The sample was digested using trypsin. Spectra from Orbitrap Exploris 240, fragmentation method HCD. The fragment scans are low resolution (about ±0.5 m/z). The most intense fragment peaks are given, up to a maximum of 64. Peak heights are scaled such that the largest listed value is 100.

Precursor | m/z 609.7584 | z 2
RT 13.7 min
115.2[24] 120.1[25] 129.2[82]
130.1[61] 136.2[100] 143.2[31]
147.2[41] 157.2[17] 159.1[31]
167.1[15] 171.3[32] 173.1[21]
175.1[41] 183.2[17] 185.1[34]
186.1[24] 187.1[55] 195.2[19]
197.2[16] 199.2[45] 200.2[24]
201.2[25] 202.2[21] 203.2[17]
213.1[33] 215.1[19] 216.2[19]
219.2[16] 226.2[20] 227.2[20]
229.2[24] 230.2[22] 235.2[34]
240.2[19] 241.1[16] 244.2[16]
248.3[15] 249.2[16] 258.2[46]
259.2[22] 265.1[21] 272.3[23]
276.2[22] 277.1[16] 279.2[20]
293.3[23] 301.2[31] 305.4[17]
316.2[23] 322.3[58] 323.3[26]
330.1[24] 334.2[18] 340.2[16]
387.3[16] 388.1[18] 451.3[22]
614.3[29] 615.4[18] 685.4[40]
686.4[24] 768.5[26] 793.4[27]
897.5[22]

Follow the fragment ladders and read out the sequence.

Neutral precursor mass: 1217.502 Da, from m/z 609.7584 at charge 2+.

y ladder, starting at 19.018 for water plus a proton, read from the C-terminus:
y1 175.1: +156.1 = R
y2 322.3: +147.2 = F
y3 451.3: +129.0 = E
y4 614.3: +163.0 = Y
y5 685.4: +71.1 = A
MH+ exceeds the last y ion by 533.1, corresponding to a gap that this step does not resolve

We read the b series from the N-terminus, starting from a proton (1.007):
b ion 129.2: +128.2 = tentatively K/Q, or A + G, order unknown
b ion 258.2: +129.0 = E
b ion 387.3: +129.1 = E
b ion 897.5: +510.2 = a gap that this step does not resolve
Last b ion to MH+ minus water: 303.0 = tentatively F + R, or M(+15.99) + R, order unknown

The complement of y 685.4 lies 146.8 from b 387.3: possibly F, or M(+15.99)

Combined: [gap 128.2]EE[gap 146.8]AYEFR. These steps give only the mass of each gap.

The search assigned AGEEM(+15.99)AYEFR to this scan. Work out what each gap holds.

- AG: calculated 128.059, observed 128.2
- M(+15.99): calculated 147.035, observed 146.8
Calculated mass 1217.502 Da; observed 1217.502 Da.

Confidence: 99%
Explained peaks: 175.1 y_1 +R, 322.3 y_2 +F, 451.3 y_3 +E, 614.3 y_4 +Y, 685.4 y_5 +A, 129.2 b_2 +AG, 258.2 b_3 +E, 387.3 b_4 +E, 897.5 b_8, 157.2 y_1-H2O, 240.2 b_3-H2O, 120.1 immonium F, 136.2 immonium Y, 686.4 y_5 isotope